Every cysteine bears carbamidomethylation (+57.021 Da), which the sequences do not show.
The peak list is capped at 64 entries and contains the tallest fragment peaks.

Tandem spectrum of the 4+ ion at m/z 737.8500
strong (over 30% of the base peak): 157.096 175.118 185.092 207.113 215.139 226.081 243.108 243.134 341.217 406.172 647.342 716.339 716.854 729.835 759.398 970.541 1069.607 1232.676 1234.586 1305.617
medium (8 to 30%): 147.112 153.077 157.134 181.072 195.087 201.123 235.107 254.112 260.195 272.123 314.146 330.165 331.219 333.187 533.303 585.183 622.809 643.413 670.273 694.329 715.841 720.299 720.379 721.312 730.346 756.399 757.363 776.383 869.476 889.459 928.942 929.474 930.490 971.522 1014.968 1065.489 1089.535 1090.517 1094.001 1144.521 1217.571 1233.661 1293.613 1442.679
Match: LESPSFTGTGDTEIAHATEDLENNGSKK (99%)
Modified residues: none
Elemental formula: C123H194N34O50
Monoisotopic mass: 2947.3683 Da
Matched intensity: 32%
Bonds covered: 16 of 27
Organism: Homo sapiens
Neutral mass: 2947.371 Da
Order not shown by the fragments: L1-E2, P4-F6, G10-D11, T12-I14, T18-D20, N24-K27
Fragment assignments: b2 243.13; a2 215.14; y6 647.34; y12 1305.62; y11 1234.59; y1 147.11; y7 776.38; y21^2 1094.00; y19^2 1014.97; internal SPS-18 254.11; b3 330.17; y22^2 1144.52; y8 889.46; y13 1442.68; y17^2 928.94; y11-17 1217.57; y14^2 757.36; internal SPS 272.12; y5 533.30; y20^2 1065.49

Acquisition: The material is from Homo sapiens. Conditions of this sample: material: primary meningeal cells; extract: tryptic digest, total proteome. Digestion: trypsin. For these measurements the instrument was Q Exactive HF.